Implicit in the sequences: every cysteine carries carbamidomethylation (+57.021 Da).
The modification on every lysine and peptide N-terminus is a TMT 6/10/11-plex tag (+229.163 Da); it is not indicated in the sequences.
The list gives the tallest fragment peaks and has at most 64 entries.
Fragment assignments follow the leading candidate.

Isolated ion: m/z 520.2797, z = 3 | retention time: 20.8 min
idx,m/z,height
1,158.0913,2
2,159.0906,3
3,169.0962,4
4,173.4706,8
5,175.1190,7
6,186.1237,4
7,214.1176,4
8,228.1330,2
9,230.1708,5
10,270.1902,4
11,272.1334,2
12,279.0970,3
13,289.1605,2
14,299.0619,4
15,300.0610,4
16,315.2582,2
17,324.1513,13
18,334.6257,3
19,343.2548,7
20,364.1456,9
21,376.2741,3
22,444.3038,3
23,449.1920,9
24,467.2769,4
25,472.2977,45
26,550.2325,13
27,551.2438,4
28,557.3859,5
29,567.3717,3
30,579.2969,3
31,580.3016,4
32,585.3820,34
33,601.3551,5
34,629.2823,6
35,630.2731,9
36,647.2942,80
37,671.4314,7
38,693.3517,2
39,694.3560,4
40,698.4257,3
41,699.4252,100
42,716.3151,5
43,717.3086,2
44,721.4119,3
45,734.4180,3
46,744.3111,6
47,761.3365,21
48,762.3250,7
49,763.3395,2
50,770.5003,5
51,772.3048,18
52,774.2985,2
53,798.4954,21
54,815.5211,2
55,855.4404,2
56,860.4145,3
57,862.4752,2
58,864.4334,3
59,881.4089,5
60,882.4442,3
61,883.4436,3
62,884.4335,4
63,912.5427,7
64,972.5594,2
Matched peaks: y1 = 175.1190; y2 = 289.1605; y3 = 449.1920; y5 = 647.2942; y5^2+ = 324.1513; y6 = 761.3365; y7 = 860.4145; b1 = 343.2548; b2 = 472.2977; b3 = 585.3820; b4 = 699.4252; b5 = 798.4954; b6 = 912.5427; y1-NH3 = 158.0913; y2-NH3 = 272.1334; y5-H2O = 629.2823; y5-NH3 = 630.2731; y6-NH3 = 744.3111; b3-H2O = 567.3717; a1 = 315.2582; a2 = 444.3038; a3 = 557.3859; a4 = 671.4314; a5 = 770.5003; internal NV-CO = 186.1237; internal NV = 214.1176; internal IN = 228.1330; intact tag = 230.1708
Ranking:
- LEINVNPTCNR (99%)
Modifications: only the fixed ones
Calculated mass: 1557.8136 Da
Precursor mass error: +2.3 ppm
Protein: Pherophorin domain-containing protein (CHLRE_17g696700v5, A0A2K3CNM5)
Protein positions: 90-100

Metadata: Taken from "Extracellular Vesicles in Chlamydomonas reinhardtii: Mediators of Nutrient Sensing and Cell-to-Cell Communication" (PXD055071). Organism(s): Chlamydomonas reinhardtii. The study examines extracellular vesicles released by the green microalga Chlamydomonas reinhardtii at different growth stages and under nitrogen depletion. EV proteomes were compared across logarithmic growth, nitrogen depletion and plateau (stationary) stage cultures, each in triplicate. Sample conditions: material: extracellular vesicles from culture medium. Peptides were generated by digestion with trypsin. Tandem mass spectra were obtained on Orbitrap Fusion by means of HCD fragmentation.